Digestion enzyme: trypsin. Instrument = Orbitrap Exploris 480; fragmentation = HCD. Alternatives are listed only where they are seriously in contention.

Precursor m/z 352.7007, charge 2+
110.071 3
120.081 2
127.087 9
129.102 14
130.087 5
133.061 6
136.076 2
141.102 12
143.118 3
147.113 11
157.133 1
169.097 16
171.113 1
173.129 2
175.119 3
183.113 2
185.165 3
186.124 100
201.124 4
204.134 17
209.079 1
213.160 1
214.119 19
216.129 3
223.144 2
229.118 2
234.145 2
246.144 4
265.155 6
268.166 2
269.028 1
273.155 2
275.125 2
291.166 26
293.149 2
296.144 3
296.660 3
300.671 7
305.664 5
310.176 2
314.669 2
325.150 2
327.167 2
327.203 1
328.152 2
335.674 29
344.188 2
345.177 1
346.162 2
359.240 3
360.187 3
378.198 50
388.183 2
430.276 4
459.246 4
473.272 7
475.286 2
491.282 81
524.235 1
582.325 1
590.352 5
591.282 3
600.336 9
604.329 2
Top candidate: NVLSSGK
Match confidence: 0.99
PTMs: none
Chemical formula: C29H53N9O11
Calculated mass: 703.3865 Da
Error: +0.6 ppm
Share of listed intensity explained: 68%
Backbone bonds with an ion: 6 of 6
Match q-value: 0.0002
Neutral mass: 703.387 Da
Fragment assignments: 129.10 (y1-H2O) | 130.09 (y1-NH3) | 147.11 (y1) | 173.13 (int. LS-CO) | 183.11 (int. LS-H2O) | 185.17 (int. VL-CO) | 186.12 (a2) | 201.12 (int. LS) | 204.13 (y2) | 213.16 (int. VL) | 214.12 (b2) | 246.14 (y5 2+) | 273.16 (y3-H2O) | 291.17 (y3) | 310.18 (b3-NH3) | 327.20 (b3) | 344.19 (p-NH3 2+) | 345.18 (int. LSSG) | 360.19 (y4-H2O) | 378.20 (y4) | 473.27 (y5-H2O) | 491.28 (y5) | 590.35 (y6)